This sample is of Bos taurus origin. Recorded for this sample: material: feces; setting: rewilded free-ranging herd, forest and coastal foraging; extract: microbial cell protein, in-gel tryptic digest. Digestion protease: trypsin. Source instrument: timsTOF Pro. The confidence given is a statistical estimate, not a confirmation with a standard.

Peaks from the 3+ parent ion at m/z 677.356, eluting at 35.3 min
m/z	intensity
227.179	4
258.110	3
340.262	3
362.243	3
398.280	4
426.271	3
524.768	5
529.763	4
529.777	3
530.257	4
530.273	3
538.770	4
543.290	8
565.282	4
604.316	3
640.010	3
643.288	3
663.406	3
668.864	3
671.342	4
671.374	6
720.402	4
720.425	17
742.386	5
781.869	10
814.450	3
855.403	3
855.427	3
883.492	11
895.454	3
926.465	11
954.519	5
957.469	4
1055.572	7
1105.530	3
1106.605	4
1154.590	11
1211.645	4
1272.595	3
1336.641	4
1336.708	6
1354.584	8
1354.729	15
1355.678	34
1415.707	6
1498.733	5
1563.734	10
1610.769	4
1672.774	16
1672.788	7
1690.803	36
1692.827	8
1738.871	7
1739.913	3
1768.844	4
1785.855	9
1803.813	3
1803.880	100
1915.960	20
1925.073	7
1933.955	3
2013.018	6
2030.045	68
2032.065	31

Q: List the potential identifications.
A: LLLQM[+15.9949]DSSATAYGSTISKK
Confidence: 99%

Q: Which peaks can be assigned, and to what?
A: 227.179 (b2); 340.262 (b3); 362.243 (y3); 663.406 (y6); 671.342 (p-H2O+++); 720.425 (y7); 781.869 (y15++); 883.492 (y8); 954.519 (y9); 957.469 (b9-H2O); 1055.572 (y10); 1415.707 (y14); 1672.788 (y16-H2O); 1690.803 (y16); 1785.855 (y17-H2O); 1803.880 (y17); 2030.045 (p)